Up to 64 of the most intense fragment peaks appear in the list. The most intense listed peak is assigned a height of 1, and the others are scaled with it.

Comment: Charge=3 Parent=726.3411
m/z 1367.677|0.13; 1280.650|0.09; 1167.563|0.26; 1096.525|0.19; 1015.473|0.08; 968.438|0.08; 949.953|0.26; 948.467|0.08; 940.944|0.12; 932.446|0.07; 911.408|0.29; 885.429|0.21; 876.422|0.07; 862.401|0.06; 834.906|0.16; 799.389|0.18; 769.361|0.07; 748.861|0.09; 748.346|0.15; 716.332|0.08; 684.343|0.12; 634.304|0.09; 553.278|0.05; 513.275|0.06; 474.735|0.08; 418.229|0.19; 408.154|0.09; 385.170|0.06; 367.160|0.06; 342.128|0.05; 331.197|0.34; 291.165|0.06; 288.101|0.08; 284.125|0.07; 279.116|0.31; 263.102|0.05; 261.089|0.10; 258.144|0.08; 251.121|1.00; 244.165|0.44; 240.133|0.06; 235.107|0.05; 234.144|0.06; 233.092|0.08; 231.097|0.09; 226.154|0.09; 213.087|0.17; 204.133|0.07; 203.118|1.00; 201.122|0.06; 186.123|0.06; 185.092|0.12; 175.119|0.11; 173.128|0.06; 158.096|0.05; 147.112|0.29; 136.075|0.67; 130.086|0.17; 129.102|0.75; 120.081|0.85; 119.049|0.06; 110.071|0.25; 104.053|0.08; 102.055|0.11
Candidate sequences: {"FMETATESLAK(+57.02)YNSESPSK": "favoured, 75%"}
Precursor neutral mass: 2176.001 Da
Fragment ions:
mz,ion
251.121,a2
120.081,immonium F
129.102,y1-H2O
136.075,immonium Y
331.197,y3
279.116,b2
911.408,y8
147.112,y1
949.953,y17++
1167.563,y10
885.429,y16++
1096.525,y9
418.229,y4
799.389,y14++
130.086,y1-NH3
213.087,internal ET-H2O
834.906,y15++
748.346,y7
1367.677,y12
940.944,y17-H2O++
185.092,internal SP
684.343,y12++
102.055,immonium E
261.089,internal ME
748.861,y13++
634.304,y6
1280.650,y11
231.097,internal ET
408.154,b3
1015.473,y18++
104.053,immonium M
876.422,y16-H2O++
173.128,internal SL-CO
201.122,internal SL
234.144,y2

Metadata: Enzymatic digestion was performed using trypsin. Mass spectrometer used: Q Exactive HF-X.